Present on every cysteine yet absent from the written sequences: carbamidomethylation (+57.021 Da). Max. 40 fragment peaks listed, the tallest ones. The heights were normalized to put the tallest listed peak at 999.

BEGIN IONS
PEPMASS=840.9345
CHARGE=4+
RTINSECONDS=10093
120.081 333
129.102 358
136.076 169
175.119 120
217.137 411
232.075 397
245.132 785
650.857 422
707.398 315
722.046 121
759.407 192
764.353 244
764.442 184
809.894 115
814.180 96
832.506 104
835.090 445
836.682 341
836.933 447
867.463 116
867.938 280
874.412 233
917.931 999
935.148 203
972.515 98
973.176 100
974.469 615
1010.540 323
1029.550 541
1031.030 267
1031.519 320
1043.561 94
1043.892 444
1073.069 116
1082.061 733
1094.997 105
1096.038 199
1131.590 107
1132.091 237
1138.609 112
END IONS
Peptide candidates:
  ACTILLRGASKEILSEVERNLQDAMQVCR - highly likely, 90%
Modified residues: only the fixed ones | Matched intensity: 41% | Taxon: Homo sapiens
Marked peaks:
y1 +R: 175.119
y6: 764.353
y13^2: 809.894
y14^2 +E: 874.412
y15^2 +S: 917.931
y16^2 +L: 974.469
y25^3: 972.515
y27^3 +TI: 1043.892
b2 +AC: 232.075
b10: 1043.561
b12^2 +KE: 650.857
b13^2 +I: 707.398
p-NH3^4: 836.682
p-NH3^4 isotope: 836.933

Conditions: The sample was taken from Homo sapiens. Experimental condition: strain: K562; material: cytoplasmic fraction; extract: total protein; method: nanoLC-MS/MS Q Exactive Plus, data-dependent; fraction: unfractionated. Peptides were produced with trypsin as the protease. Peptide fragmentation: HCD.